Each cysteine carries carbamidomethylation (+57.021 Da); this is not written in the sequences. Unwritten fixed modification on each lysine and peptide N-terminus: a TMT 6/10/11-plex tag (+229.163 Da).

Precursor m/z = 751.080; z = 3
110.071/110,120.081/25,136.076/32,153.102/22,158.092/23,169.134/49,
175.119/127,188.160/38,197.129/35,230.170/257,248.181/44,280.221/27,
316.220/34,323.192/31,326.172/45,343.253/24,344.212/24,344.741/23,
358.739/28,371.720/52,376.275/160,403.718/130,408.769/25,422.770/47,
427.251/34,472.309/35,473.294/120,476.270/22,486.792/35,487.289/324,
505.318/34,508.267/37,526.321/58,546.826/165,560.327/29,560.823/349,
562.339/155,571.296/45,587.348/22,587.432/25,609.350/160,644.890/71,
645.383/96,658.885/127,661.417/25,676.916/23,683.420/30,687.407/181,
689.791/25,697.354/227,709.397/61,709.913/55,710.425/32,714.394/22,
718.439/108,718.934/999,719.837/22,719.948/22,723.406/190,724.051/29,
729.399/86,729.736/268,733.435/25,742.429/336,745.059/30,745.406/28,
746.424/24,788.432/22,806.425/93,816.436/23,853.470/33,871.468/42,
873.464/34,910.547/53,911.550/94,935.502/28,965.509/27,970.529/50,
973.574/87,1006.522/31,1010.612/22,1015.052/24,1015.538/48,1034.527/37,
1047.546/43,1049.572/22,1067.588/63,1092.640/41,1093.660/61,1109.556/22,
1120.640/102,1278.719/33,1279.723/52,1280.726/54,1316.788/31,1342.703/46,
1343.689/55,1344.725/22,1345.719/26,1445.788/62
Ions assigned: 376.275 (y1 +K), 505.318 (y2 +E), 562.339 (y3 +G), 806.425 (y5 +PM[Oxidation]), 403.718 (y5²⁺), 587.432 (b1 +K), 358.739 (b2²⁺ +E), 422.770 (b3²⁺ +Q), 973.574 (b4 +E), 487.289 (b4²⁺), 1120.640 (b5 +F), 560.823 (b5²⁺), 609.350 (b6²⁺ +P), 658.885 (b7²⁺ +V), 723.406 (b8²⁺ +E), 742.429 (y5-CH4SO), 371.720 (y5-CH4SO²⁺), 871.468 (y6-CH4SO), 1067.588 (y8-CH4SO), 714.394 (b8-H2O²⁺), 1092.640 (a5), 745.406 (p-NH3³⁺), 326.172 (internal PVE), 120.081 (immonium F), 230.170 (tag ion)
Best candidate: KEQEFPVEPM[Oxidation]GEK
Match confidence: 0.99
Bonds covered: 11 of 12
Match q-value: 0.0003
Protein: Rho-associated protein kinase 2 (ROCK2, A0A8V0XE48)
Order not shown by the fragments: P9-M10

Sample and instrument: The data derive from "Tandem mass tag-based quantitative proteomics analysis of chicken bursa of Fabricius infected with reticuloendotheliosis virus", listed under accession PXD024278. The sample material stems from Gallus gallus. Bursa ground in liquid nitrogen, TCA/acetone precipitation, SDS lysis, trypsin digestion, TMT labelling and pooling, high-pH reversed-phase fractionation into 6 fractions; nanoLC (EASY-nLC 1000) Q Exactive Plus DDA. Recorded for this sample: strain: specific-pathogen-free chicken; material: bursa of Fabricius; fraction: 5. Cleavage enzyme: trypsin. The mass spectrometer used was Q Exactive Plus, with HCD as the fragmentation method.